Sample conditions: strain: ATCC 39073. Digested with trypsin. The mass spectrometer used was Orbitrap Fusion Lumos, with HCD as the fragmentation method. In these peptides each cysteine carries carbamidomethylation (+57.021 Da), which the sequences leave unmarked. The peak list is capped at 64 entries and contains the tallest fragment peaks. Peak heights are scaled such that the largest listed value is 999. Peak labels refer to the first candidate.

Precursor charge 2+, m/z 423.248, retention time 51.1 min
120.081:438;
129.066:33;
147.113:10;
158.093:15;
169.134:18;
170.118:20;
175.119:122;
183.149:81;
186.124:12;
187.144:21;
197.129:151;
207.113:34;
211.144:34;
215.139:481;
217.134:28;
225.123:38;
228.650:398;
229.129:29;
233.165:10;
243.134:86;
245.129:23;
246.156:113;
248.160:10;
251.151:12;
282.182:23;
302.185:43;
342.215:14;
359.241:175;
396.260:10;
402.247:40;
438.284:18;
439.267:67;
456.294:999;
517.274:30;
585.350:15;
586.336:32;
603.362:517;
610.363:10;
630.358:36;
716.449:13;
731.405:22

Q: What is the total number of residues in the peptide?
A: 7 amino acid residues.

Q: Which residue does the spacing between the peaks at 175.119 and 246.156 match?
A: The gap comes to 71.037. The residue that fits is alanine (A), residue mass 71.037.

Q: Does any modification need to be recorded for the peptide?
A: Nope.

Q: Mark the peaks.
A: y_1+ (175.12), y_2+ (246.16), y_3+ (359.24), y_4+ (456.29), y_4++ (228.65), y_5+ (603.36), y_5++ (302.19), y_6+ (716.45), b_2+ (243.13), y_1-NH3+ (158.09), y_2-NH3+ (229.13), y_3-NH3+ (342.22), y_4-H2O+ (438.28), y_4-NH3+ (439.27), y_5-NH3+ (586.34), b_2-H2O+ (225.12), a_2+ (215.14), PI-CO internal (183.15), PI internal (211.14), FP-CO internal (217.13), FP internal (245.13), PIA internal (282.18), Imm-F (120.08)

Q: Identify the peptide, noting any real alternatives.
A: EIFPIAR - 99%